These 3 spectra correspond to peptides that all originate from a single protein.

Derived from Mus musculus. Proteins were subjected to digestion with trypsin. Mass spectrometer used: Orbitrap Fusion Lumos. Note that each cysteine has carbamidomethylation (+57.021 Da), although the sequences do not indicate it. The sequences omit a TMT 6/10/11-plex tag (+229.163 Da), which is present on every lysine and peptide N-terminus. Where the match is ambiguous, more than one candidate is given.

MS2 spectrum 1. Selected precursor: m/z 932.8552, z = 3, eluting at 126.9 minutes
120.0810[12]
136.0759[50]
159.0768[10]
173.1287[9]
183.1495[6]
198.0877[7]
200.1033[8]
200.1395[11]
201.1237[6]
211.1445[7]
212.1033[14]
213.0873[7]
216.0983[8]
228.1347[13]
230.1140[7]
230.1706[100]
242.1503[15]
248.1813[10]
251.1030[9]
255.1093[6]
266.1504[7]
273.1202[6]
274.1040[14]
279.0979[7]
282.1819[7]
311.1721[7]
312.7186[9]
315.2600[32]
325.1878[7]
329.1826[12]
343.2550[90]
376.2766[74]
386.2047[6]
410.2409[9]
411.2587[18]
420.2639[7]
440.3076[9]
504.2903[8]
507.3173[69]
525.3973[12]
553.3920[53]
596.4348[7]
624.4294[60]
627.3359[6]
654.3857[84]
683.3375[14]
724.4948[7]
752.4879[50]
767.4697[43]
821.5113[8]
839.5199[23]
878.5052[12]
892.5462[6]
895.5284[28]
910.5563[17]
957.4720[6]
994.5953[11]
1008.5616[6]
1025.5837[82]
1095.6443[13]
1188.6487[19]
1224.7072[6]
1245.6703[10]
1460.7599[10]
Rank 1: LPLAQSADYGTNLQTVQLFMK
Probability: 99%
Peak identities: 120.08 (Imm-F), 136.08 (Imm-Y), 159.08 (SA internal), 173.13 (TV-CO internal), 183.15 (PL-CO internal), 198.09 (QS-H2O internal), 200.10 (AQ internal), 200.14 (NL-CO internal), 201.12 (TV internal), 211.14 (PL internal), 212.10 (QT-H2O internal), 216.10 (QS internal), 228.13 (NL internal), 230.11 (QT internal), 230.17 (tag ion), 242.15 (LQ internal), 251.10 (DY-CO internal), 255.11 (GTN-H2O internal), 273.12 (GTN internal), 274.10 (SAD internal), 279.10 (DY internal), 282.18 (PLA internal), 311.17 (TNL-H2O internal), 315.26 (a1), 329.18 (TNL internal), 343.26 (b1), 376.28 (y1), 386.20 (GTNL internal), 410.24 (PLAQ internal), 440.31 (b2), 507.32 (y2), 525.40 (a3), 553.39 (b3), 596.43 (a4), 624.43 (b4), 654.39 (y3), 724.49 (a5), 752.49 (b5), 767.47 (y4), 821.51 (b6-H2O), 839.52 (b6), 878.51 (y5-NH3), 892.55 (b7-H2O), 895.53 (y5), 910.56 (b7), 994.60 (y6), 1008.56 (b8-NH3), 1025.58 (b8), 1095.64 (y7), 1188.65 (b9), 1245.67 (b10), 1460.76 (b12)

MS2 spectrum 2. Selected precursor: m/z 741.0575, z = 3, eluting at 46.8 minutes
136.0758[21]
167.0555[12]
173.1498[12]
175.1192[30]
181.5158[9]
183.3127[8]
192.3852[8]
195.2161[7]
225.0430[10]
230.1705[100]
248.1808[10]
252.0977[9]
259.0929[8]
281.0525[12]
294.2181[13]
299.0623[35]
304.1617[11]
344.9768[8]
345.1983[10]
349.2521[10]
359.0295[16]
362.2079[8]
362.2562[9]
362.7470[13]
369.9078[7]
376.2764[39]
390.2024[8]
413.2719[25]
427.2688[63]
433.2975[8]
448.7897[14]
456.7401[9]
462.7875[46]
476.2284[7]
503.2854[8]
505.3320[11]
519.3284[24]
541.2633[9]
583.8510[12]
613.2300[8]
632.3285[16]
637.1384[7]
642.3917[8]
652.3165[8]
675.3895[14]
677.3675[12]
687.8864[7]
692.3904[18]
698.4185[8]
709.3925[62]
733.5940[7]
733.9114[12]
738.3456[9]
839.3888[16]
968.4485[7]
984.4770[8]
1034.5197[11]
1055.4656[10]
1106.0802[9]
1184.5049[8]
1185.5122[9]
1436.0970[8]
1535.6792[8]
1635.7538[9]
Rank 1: KHEAIETDTAAYEER
Probability: 99%
Peak identities: 136.08 (Imm-Y), 175.12 (y1), 230.17 (tag ion), 294.22 (b1(2+)), 304.16 (y2), 362.75 (b2(2+)), 427.27 (b3(2+)), 462.79 (b4(2+)), 519.33 (b5(2+)), 583.85 (b6(2+)), 738.35 (y6), 839.39 (y7), 1055.47 (y9), 1184.50 (y10), 1185.51 (y10 13C)

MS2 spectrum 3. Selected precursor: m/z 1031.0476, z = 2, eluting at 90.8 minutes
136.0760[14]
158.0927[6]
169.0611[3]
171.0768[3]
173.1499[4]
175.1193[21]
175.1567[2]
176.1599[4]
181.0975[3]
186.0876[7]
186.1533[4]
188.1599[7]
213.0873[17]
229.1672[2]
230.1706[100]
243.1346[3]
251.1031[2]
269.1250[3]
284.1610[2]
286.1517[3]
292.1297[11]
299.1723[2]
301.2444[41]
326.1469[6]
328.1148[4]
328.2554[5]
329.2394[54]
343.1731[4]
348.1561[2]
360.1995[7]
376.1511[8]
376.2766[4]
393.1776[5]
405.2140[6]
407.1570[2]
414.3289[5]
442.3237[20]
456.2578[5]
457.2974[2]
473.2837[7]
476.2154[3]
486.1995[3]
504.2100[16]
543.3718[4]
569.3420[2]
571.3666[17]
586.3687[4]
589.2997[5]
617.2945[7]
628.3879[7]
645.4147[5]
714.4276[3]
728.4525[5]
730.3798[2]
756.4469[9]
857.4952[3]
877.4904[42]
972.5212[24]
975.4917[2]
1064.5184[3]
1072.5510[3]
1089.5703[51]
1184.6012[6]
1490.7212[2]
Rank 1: VIEGQTDPDYQLLGQR
Probability: 99%
Peak identities: 136.08 (Imm-Y), 158.09 (y1-NH3), 175.12 (y1), 186.09 (GQ internal), 213.09 (DP internal), 230.17 (tag ion), 243.13 (IE internal), 286.15 (y2-NH3), 292.13 (YQ internal), 299.17 (LGQ internal), 301.24 (a1), 328.11 (DPD internal), 329.24 (b1), 343.17 (y3-NH3), 360.20 (y3), 376.15 (PDY internal), 405.21 (YQL internal), 407.16 (DYQ internal), 414.33 (a2), 442.32 (b2), 456.26 (y4-NH3), 473.28 (y4), 504.21 (PDYQ internal), 543.37 (a3), 569.34 (y5-NH3), 571.37 (b3), 586.37 (y5), 617.29 (PDYQL internal), 628.39 (b4), 714.43 (y6), 728.45 (a5), 730.38 (PDYQLL internal), 756.45 (b5), 857.50 (b6), 877.49 (y7), 972.52 (b7), 975.49 (y8-NH3), 1072.55 (y9-NH3), 1089.57 (y9), 1184.60 (b9), 1490.72 (y13)

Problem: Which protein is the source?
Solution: Spectrin beta chain, erythrocytic (Sptb, P15508).